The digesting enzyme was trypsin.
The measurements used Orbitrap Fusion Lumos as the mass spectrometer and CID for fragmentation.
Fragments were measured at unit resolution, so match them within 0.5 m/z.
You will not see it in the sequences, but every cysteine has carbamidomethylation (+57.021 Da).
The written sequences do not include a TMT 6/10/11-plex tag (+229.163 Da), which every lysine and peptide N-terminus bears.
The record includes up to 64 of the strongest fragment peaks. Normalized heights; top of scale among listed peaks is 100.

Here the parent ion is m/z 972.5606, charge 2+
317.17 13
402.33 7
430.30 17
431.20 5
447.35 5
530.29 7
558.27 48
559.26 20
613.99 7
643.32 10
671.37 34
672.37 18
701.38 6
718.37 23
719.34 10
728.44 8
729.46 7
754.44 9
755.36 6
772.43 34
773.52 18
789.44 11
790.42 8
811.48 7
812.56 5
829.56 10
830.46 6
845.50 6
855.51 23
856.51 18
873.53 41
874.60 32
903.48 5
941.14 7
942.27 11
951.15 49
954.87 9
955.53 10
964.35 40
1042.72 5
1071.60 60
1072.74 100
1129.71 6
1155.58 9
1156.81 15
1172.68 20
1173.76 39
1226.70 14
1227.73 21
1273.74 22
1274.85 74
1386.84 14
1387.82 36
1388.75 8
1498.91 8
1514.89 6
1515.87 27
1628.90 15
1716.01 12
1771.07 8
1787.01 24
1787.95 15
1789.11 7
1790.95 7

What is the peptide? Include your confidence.
SLQLTTPANAPIGLYR
Probability: 0.99

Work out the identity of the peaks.
718.37 y6, 789.44 y7, 903.48 y8, 1071.60 y10, 1172.68 y11, 1273.74 y12, 1386.84 y13, 1514.89 y14, 317.17 b1, 430.30 b2, 558.27 b3, 671.37 b4, 772.43 b5, 873.53 b6, 1226.70 b10, 701.38 y6-NH3, 754.44 b5-H2O, 855.51 b6-H2O, 402.33 a2, 530.29 a3, 845.50 a6, 1155.58 b9 or y11-NH3, 431.20 b2 13C, 559.26 b3 13C, 672.37 b4 13C, 719.34 y6 13C, 773.52 b5 13C

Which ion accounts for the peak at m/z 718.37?
Assignment for m/z 718.37: y6, i.e. the last 6 residues (PIGLYR), charge 1+.

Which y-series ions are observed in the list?
y6, y7, y8, y10, y11, y12, y13 and y14.

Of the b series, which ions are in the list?
b1, b2, b3, b4, b5, b6 and b10.

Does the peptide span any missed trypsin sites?
No site was missed.